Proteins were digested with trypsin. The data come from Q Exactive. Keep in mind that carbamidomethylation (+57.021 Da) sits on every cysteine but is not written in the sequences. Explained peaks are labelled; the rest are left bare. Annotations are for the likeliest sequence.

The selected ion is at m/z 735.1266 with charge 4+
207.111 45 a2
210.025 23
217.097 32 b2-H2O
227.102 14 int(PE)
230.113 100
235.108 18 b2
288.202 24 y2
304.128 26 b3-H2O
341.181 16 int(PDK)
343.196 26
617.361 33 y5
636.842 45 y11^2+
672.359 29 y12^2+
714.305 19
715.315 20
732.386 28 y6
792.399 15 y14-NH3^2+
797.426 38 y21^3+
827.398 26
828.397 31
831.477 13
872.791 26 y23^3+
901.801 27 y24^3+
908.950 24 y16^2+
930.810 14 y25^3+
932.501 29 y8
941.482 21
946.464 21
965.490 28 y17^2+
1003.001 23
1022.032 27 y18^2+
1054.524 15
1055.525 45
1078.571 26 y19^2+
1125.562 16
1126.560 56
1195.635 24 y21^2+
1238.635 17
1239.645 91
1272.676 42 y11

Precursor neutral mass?
Taking the proton mass 1.00728 off the m/z and then multiplying by 4 gives 2936.477 Da.

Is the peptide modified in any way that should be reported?
No, nothing to report.

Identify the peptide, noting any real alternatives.
1. FSSPEPHLLLSEQEAPDKTVDSLELR | 99%

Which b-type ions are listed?
b2.

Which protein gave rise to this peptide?
Pyoverdine biosynthesis protein PvdE (pvdE, Q9I183), residues 314 to 339.

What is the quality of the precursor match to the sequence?
The calculated value is m/z 735.1265, and the resulting error is +0.2 ppm.

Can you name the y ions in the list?
y2, y5, y6, y8, y11, y12, y16, y17, y18, y19, y21, y23, y24 and y25.